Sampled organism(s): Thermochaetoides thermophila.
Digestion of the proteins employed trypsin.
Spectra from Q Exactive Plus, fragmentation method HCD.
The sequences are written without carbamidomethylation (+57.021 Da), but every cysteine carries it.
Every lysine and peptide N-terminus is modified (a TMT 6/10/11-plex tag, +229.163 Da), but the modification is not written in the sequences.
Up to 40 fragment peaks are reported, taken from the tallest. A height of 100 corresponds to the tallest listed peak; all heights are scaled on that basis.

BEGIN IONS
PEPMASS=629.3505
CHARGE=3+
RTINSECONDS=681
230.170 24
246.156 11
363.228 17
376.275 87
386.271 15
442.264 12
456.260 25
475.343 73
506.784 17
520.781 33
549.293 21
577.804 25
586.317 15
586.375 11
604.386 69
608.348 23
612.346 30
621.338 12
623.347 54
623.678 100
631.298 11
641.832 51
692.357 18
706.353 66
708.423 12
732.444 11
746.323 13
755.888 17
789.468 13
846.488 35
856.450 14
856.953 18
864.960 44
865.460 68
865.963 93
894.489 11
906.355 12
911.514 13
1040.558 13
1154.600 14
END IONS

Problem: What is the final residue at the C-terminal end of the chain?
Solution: Lysine [K].

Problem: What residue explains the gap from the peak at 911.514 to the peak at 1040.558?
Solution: Gap 129.044: glutamate (E), residue mass 129.043.

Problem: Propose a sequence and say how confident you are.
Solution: RPLEGEEGGQEVK
Confidence: near certain, 99%
Other candidates: -

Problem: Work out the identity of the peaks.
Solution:
623.678 → prec-NH3+++
376.275 → y1
475.343 → y2
604.386 → y3
706.353 → b11++
623.347 → prec-H2O+++
641.832 → b10++
846.488 → y6
520.781 → b7++
456.260 → b6++
577.804 → b9++
230.170 → tag ion
549.293 → b8++
363.228 → b4++
755.888 → b12++
386.271 → b1
1154.600 → b9
789.468 → y5
911.514 → b6
1040.558 → b7
708.423 → b4-NH3
894.489 → b6-NH3
732.444 → y4
586.375 → y3-H2O

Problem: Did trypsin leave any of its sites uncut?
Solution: No.

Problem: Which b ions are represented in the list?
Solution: b1, b4, b6, b7, b8, b9, b10, b11 and b12.

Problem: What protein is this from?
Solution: Mitochondrial GTPase 2-like protein (CTHT_0030040, G0S8I8, Chaetomium thermophilum), residues 1059 to 1071.